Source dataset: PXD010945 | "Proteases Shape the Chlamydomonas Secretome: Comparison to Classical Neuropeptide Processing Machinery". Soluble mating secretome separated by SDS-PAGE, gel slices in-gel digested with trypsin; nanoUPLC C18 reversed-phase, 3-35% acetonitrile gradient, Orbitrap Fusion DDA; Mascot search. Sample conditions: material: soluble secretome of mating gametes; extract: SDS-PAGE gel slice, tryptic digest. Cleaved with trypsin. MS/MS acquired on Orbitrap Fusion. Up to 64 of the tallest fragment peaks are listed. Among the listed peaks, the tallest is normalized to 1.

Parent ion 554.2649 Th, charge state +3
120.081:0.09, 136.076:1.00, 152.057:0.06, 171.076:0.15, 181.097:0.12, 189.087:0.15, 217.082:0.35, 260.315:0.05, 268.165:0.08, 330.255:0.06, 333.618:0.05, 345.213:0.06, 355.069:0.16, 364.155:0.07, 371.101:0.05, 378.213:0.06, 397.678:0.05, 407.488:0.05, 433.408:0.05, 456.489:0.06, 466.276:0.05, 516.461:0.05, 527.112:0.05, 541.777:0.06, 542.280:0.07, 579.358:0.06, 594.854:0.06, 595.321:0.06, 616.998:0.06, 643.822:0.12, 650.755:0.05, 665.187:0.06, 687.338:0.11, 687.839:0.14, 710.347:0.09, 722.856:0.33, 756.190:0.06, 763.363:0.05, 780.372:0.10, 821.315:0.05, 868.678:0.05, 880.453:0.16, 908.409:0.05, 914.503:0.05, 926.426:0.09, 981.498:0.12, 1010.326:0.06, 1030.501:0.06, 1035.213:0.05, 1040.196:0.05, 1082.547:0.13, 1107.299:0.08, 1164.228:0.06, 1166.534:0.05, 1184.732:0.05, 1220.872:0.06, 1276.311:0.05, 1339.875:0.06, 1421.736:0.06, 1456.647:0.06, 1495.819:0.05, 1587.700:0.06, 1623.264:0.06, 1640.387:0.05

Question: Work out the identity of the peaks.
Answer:
| m/z | ion |
|---|---|
| 466.276 | y3 |
| 595.321 | y4 |
| 710.347 | y5 |
| 880.453 | y7 |
| 981.498 | y8 |
| 1082.547 | y9 |
| 541.777 | y9^2 |
| 643.822 | y11^2 |
| 687.338 | y12^2 |
| 722.856 | y13^2 |
| 780.372 | y14^2 |
| 217.082 | b2 |
| 189.087 | a2 |
| 120.081 | imm(F) |
| 136.076 | imm(Y) |
| 542.280 | y9^2 M+1 |
| 687.839 | y12^2 M+1 |

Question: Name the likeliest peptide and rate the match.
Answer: TDASGFTTGLDEYRK
Chance of being right: 0.99